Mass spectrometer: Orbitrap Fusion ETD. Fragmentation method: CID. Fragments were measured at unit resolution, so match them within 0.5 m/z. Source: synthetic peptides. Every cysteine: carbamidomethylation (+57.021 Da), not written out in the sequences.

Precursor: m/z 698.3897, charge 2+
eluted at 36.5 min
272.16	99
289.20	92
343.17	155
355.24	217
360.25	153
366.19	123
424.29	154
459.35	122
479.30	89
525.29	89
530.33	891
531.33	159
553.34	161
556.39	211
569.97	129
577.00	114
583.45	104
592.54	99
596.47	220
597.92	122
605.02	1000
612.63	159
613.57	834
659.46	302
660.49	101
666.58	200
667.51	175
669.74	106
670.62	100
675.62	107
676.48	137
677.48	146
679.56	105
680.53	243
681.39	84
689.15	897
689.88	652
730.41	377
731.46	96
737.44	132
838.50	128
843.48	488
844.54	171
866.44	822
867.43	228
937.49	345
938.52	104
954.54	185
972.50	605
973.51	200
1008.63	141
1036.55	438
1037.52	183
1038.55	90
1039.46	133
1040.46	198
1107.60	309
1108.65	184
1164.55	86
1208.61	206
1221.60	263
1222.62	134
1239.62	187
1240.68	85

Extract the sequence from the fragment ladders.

Precursor m/z 698.3897 at 2+ works out to 1394.765 Da neutral mass.

y series (read from the C-terminus; start 19.018, water plus a proton):
y 289.20: +270.18 = a gap that fits N + R (order open)
y 360.25: +71.05 = A
y 459.35: +99.10 = V
y 530.33: +70.98 = A
y 659.46: +129.13 = E
y 730.41: +70.95 = A
y 843.48: +113.07 = L/I
y 972.50: +129.02 = E
From the final y ion to the full peptide (MH+): 423.27 = an unread stretch

b series, reading in from the N-terminus, initial value a proton (1.007):
b 424.29: +423.28 = an unread stretch
b 553.34: +129.05 = E
b 737.44: +184.10 = a gap that fits A + L/I, or P + S (order open)
b 866.44: +129.00 = E
b 937.49: +71.05 = A
b 1036.55: +99.06 = V
b 1107.60: +71.05 = A
b 1164.55: +56.95 = G
b 1221.60: +57.05 = G
From the last b ion up to MH+ less water: 156.16 = R

Sequence with mass gaps: [gap 423.28]ELAEAVAGGR. Leu and Ile weigh the same, so both are written L.

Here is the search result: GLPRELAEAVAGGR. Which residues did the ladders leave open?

GLPR weighs 423.259, for the gap of 423.28.
The peptide's calculated mass is 1394.763 Da.

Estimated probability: 99%
Labelled peaks: y3-NH3 at 272.16, y3 at 289.20, y4-NH3 at 343.17, y4 at 360.25, b4 at 424.29, y5 at 459.35, a5 at 525.29, y6 at 530.33, y6 isotope at 531.33, b5 at 553.34, y12++ at 613.57, y7 at 659.46, y7 isotope at 660.49, p-H2O++ at 689.15, y8 at 730.41, y8 isotope at 731.46, b7 at 737.44, a8 at 838.50, y9 at 843.48, y9 isotope at 844.54, b8 at 866.44, b8 isotope at 867.43, b9 at 937.49, b9 isotope at 938.52, y10-H2O at 954.54, y10 at 972.50, y10 isotope at 973.51, a10 at 1008.63, b10 at 1036.55, b10 isotope at 1037.52, b11 at 1107.60, b11 isotope at 1108.65, b12 at 1164.55, y12-NH3 at 1208.61, b13 at 1221.60, b13 isotope at 1222.62